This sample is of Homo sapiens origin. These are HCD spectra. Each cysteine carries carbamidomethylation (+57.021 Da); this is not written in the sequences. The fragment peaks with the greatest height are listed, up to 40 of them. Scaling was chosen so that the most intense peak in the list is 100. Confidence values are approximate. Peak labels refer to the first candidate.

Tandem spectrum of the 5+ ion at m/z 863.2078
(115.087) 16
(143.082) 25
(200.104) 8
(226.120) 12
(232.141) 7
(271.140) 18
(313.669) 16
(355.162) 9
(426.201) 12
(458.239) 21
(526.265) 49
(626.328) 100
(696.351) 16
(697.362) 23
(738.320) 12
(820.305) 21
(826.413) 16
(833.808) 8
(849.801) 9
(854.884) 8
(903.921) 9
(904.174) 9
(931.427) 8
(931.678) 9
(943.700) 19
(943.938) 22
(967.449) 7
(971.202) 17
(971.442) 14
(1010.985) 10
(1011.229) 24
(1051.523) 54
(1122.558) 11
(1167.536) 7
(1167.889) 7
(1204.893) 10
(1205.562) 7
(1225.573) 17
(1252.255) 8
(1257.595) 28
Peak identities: [(626.328, "y6"), (1051.523, "y10"), (526.265, "y10++"), (697.362, "y7"), (458.239, "y4"), (826.413, "y8"), (696.351, "y14++"), (313.669, "y6++"), (426.201, "internal APQE"), (226.120, "internal QP"), (1122.558, "y11"), (903.921, "y17-H2O++"), (355.162, "internal PQE"), (200.104, "b2"), (232.141, "y2"), (1205.562, "y34+++")]
Peptide call: AQPCQLCGRSPLGEAPPGTPPCRLCCPATAPQEAPAPEGR, 90%
Modifications: only the fixed ones | Mass error: +3.8 ppm | Matched intensity: 53% | Bond coverage: 10 of 39 | From protein: Zinc finger protein 428 (ZNF428, Q96B54) | Neutral mass: 4311.003 Da | Residues the ladder does not order: A1-Q2, P3-L6, C7-C26, P27-T29, P31-Q32, P35-A36, P37-E38, G39-R40